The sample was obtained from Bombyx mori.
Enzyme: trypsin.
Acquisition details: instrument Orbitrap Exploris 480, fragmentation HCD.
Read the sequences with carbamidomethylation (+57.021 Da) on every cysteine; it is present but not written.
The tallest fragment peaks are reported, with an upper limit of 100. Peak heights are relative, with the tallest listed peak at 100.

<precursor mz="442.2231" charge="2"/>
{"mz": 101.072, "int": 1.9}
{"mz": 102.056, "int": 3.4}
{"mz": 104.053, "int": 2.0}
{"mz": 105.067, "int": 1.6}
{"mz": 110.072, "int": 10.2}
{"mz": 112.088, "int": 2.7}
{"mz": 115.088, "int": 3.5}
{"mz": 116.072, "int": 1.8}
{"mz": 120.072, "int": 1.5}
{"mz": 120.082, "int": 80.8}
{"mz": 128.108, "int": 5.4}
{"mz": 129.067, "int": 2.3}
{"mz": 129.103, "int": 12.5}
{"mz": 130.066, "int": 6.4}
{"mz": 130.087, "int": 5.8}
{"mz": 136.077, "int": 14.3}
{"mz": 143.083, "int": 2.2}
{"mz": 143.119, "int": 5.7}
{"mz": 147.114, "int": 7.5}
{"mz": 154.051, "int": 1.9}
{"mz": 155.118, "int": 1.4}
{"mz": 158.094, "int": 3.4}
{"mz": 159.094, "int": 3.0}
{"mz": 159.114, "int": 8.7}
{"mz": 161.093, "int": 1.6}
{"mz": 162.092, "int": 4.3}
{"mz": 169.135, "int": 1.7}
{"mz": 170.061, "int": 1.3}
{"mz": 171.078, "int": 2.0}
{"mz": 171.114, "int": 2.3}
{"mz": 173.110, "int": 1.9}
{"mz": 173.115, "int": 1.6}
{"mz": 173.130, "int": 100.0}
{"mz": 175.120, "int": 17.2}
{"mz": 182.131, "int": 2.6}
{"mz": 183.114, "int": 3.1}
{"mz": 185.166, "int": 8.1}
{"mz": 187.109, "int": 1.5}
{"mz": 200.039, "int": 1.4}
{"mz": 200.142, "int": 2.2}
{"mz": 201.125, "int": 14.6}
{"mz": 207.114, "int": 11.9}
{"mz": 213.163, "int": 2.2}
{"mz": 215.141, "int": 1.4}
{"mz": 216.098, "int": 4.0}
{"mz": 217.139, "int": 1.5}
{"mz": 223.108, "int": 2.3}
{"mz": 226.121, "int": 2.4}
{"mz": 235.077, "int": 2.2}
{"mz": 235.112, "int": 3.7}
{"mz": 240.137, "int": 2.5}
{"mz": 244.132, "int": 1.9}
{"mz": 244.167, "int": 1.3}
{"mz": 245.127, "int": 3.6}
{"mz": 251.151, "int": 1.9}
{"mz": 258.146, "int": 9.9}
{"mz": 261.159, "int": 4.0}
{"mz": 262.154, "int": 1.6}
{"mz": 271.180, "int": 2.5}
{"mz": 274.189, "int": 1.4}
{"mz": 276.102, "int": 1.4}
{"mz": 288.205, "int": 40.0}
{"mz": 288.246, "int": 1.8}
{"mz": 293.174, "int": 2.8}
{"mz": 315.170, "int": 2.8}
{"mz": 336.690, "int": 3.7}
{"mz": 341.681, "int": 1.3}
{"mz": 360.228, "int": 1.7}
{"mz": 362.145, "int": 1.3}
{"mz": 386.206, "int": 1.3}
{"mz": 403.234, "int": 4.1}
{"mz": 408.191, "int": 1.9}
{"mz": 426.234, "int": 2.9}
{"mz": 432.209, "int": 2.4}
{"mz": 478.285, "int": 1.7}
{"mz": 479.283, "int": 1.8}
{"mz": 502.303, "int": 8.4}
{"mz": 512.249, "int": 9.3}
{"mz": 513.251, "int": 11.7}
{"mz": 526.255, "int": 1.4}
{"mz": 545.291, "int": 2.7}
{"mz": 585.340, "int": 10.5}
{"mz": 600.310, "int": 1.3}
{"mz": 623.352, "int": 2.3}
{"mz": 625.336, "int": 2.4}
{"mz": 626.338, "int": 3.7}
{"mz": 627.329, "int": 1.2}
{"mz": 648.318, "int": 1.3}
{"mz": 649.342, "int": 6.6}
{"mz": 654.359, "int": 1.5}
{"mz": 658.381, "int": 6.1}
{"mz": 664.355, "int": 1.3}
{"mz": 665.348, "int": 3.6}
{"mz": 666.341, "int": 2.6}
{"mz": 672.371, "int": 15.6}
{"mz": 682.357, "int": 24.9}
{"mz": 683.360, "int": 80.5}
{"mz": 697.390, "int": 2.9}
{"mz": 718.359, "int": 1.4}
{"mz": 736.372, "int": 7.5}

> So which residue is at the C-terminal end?
It is arginine (R).

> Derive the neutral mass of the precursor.
The neutral mass is 882.432 Da, from (m/z − 1.00728) × 2.

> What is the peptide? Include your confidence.
FSM[Oxidation]VDIR (99%)

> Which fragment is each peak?
120.082 -> imm. F | 288.205 -> y2 | 175.120 -> y1 | 672.371 -> y6-CH4SO | 207.114 -> a2 | 585.340 -> y5-CH4SO | 502.303 -> y4 | 736.372 -> y6 | 649.342 -> y5 | 403.234 -> y3 | 235.112 -> b2 | 158.094 -> y1-NH3 | 112.088 -> imm. R-NH3 | 271.180 -> y2-NH3 | 104.053 -> imm. M | 718.359 -> y6-H2O | 386.206 -> y3-NH3
Looks chimeric with: SIGLSYSR (2+, m/z 441.74): 201.125 -> b2 | 258.146 -> b3 | 262.154 -> y2 | 512.249 -> y4 | 625.336 -> y5 | 682.357 -> y6